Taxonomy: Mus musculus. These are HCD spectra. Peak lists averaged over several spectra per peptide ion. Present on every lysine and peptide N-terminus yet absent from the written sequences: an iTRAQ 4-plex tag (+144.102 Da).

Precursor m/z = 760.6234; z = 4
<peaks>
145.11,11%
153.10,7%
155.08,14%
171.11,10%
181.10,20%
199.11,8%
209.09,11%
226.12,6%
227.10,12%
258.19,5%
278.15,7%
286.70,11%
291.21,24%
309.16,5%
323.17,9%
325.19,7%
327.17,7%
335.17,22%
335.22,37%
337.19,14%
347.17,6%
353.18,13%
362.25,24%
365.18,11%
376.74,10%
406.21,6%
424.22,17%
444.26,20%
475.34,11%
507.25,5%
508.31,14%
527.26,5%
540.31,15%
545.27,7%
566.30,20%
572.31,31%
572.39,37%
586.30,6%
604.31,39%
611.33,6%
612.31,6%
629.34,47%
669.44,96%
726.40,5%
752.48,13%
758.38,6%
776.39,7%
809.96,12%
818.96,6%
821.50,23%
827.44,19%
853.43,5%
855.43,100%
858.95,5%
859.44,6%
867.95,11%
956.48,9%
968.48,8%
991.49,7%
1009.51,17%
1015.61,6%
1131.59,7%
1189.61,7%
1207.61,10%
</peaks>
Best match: LGEQGPEPGPTPPQTPT(ph)PPST(ph)PPLAK
Conf.: 0.50
Could also be: LGEQGPEPGPTPPQT(ph)PTPPST(ph)PPLAK (prob. 0.45)
From protein: Rho GTPase-activating protein 17 (Arhgap17, Q3UIA2)
Residues: 720-745
Labelled peaks for the first candidate:
whole tag	145.11
int GP	155.08
int PT-CO	171.11
int PT-H2O	181.10
int PT	199.11
int PE-H2O	209.09
int PQ	226.12
int PE	227.10
b1	258.19
y4^2	286.70
y1	291.21
int PQT-H2O	309.16
int PPQ	323.17
int PQT	327.17
y5^2	335.22
int PGPT	353.18
y2	362.25
y6-H3PO4^2	376.74
int TPPQ	424.22
b3	444.26
y3	475.34
y9^2	566.30
b4	572.31
y4	572.39
b5-H2O	611.33
b5-NH3	612.31
b5	629.34
y5	669.44
b6	726.40
y6-H3PO4	752.48
a7	827.44
b7	855.43
y15-H3PO4^2	867.95
b9-H2O	991.49
b9	1009.51
y9	1131.59
b11-H2O	1189.61
b11	1207.61